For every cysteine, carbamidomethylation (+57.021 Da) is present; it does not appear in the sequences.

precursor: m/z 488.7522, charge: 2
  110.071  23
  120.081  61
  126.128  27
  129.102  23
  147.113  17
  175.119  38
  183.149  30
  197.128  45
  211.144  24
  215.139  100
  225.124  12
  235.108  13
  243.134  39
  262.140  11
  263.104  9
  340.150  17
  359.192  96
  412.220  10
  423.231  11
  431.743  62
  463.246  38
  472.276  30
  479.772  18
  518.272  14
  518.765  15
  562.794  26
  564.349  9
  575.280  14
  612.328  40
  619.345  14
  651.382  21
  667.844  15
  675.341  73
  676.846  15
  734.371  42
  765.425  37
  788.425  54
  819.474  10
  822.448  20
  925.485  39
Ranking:
  EIDFLPDK (near certain)
Mods: none | Molecular formula: C45H69N9O15 | Error: -1.5 ppm | Bond coverage: 6 of 7 | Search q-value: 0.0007 | Measured neutral mass: 975.490 Da | Order taken from the database: E1-I2
Annotation: 120.081 -> imm F; 129.102 -> y1-H2O; 147.113 -> y1; 215.139 -> a2; 225.124 -> b2-H2O; 243.134 -> b2; 262.140 -> y2; 340.150 -> b3-H2O; 359.192 -> y3; 472.276 -> y4; 619.345 -> y5; 734.371 -> y6

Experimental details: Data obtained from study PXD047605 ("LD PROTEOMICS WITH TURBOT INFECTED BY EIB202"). The sample derives from Scophthalmus maximus. Proteolytic enzyme: trypsin. Fragmentation was carried out by HCD, with Q Exactive HF as the instrument.